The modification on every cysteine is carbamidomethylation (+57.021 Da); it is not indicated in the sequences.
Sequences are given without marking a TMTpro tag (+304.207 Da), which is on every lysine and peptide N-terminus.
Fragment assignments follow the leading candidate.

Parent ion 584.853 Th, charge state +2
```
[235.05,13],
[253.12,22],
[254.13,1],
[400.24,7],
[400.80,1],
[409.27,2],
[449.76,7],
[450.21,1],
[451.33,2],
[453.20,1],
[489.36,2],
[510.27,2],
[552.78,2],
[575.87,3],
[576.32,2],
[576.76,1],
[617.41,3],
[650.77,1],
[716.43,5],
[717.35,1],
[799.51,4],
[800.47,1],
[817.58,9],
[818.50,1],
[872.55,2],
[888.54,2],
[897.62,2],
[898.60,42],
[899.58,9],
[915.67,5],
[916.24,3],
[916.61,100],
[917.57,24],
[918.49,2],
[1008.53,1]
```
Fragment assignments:
- y2-H2O, 235.05
- y2, 253.12
- b2, 489.36
- parent-H2O++, 575.87
- b3, 617.41
- b4, 716.43
- b4 M+1, 717.35
- b5-H2O, 799.51
- b5, 817.58
- b5 M+1, 818.50
- b6-H2O, 898.60
- b6, 916.61
- b6 M+1, 917.57
Hits:
- ALQVTVPH [secure, 99%]
Modified residues: only the fixed ones | Theoretical neutral mass: 1167.6936 Da | Share of listed intensity explained: 80% | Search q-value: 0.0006 | Order not fixed by the main ion series: A1-L2, P7-H8

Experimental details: The sample derives from Macaca mulatta. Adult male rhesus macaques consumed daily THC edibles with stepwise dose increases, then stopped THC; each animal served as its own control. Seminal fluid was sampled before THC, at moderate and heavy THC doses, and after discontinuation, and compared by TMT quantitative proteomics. Conditions of this sample: run type: fraction series; material: seminal fluid; mixed conditions: pre-THC, moderate THC, heavy THC and post-discontinuation samples plus pooled reference. The proteins underwent trypsin digestion. Instrument = Orbitrap Fusion. Fragments were measured at unit resolution, so match them within 0.5 m/z.